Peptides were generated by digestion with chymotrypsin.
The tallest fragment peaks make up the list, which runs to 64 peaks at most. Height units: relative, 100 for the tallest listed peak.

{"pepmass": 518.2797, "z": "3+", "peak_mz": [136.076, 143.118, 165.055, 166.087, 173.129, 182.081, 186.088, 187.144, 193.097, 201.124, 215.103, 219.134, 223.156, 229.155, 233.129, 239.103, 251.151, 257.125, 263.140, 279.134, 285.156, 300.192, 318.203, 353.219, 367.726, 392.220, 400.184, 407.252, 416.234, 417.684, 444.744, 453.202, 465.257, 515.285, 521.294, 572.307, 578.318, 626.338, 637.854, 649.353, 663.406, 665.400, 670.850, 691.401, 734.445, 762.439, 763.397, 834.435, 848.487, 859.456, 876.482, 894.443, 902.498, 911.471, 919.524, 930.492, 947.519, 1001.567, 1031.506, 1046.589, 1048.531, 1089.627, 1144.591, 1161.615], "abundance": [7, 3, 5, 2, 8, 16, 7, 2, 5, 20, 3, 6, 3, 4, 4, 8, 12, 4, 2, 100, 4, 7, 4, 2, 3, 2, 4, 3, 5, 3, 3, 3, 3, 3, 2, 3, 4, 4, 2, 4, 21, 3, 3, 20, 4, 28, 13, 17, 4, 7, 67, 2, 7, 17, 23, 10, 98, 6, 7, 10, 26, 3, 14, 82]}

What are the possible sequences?
IHRNGLANAVDLPY
Posterior probability: 0.99

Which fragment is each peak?
279.134 (y2+), 947.519 (b9+), 1161.615 (b11+), 876.482 (b8+), 762.439 (b7+), 919.524 (a9+), 663.406 (a6+), 691.401 (b6+), 182.081 (y1+), 1144.591 (b11-NH3+), 251.151 (b2+), 930.492 (b9-NH3+), 1046.589 (b10+), 136.076 (immonium Y), 186.088 (int(AN)), 859.456 (b8-NH3+), 734.445 (a7+), 848.487 (a8+), 578.318 (b5+), 400.184 (int(NAVD)), 257.125 (int(ANA)), 285.156 (int(NGL)), 465.257 (b9-H2O++), 515.285 (b10-NH3++), 223.156 (a2+), 572.307 (b11-H2O++), 215.103 (int(VD)), 407.252 (b3+), 392.220 (y3+), 637.854 (b12++), 521.294 (b4+)